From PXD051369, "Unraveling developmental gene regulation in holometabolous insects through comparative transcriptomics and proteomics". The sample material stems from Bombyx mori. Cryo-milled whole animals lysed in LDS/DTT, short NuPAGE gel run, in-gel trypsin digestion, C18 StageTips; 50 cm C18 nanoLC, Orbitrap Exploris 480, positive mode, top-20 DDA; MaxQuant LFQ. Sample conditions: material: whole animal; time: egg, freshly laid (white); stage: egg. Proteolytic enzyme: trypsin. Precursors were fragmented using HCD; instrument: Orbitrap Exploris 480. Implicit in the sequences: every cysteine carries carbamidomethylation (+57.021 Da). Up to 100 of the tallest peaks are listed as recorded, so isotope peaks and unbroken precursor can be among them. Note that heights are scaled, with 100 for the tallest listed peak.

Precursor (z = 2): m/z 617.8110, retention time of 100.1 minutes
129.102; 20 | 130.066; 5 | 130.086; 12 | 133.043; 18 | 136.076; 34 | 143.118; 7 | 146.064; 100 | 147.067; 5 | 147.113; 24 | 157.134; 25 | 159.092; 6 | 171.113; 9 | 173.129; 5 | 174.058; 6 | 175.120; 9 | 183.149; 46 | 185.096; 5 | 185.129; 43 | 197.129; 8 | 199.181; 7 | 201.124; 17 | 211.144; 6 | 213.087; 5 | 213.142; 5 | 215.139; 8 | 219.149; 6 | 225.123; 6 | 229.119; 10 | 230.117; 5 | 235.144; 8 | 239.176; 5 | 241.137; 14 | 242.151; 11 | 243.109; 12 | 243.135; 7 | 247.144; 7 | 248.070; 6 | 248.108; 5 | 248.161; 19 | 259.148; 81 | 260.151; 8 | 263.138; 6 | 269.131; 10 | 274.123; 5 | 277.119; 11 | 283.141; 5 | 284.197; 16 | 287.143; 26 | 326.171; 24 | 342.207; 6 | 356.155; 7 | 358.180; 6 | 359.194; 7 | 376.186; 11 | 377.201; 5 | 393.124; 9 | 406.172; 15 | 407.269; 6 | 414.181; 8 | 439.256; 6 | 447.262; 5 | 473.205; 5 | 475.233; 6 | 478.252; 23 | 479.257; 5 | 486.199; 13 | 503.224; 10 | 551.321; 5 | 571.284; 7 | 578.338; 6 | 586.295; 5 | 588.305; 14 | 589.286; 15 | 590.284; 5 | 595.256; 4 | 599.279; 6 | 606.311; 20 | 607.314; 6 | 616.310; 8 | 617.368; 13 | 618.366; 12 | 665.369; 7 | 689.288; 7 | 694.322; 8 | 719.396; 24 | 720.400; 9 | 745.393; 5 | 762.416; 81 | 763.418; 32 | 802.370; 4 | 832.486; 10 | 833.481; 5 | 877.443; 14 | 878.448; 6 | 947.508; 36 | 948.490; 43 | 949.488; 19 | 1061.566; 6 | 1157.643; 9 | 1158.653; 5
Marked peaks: {"147.113": "y1 +K", "407.269": "y3 +FI", "578.338": "y5 +GN", "665.369": "y6 +S", "762.416": "y7 +P", "877.443": "y8 +D", "948.490": "y9 +A", "1061.566": "y10 +L", "174.058": "b1 +(+26.02)-M(+15.99)", "287.143": "b2 +L", "358.180": "b3 +A", "473.205": "b4 +D", "129.102": "y1-H2O", "130.086": "y1-NH3", "745.393": "y7-NH3", "269.131": "b2-H2O", "146.064": "a1", "259.148": "a2", "356.155": "internal PSGN", "406.172": "internal SGNF", "503.224": "internal PSGNF", "616.310": "internal PSGNFI", "147.067": "a1 iso1", "260.151": "a2 iso1", "763.418": "y7 iso1", "878.448": "y8 iso1", "949.488": "y9 iso1"}
Proposed peptide: (+26.02)-M(+15.99)LADPSGNFIK
Match probability: 0.90
Alternatives: none close
Calculated mass: 1233.6064 Da
Precursor error: +0.9 ppm
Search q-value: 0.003
Protein: Peroxiredoxin-5 (732921, Q1HQ45)
Species: Bombyx mori
Residues whose order the peaks leave open: G7-N8, F9-I10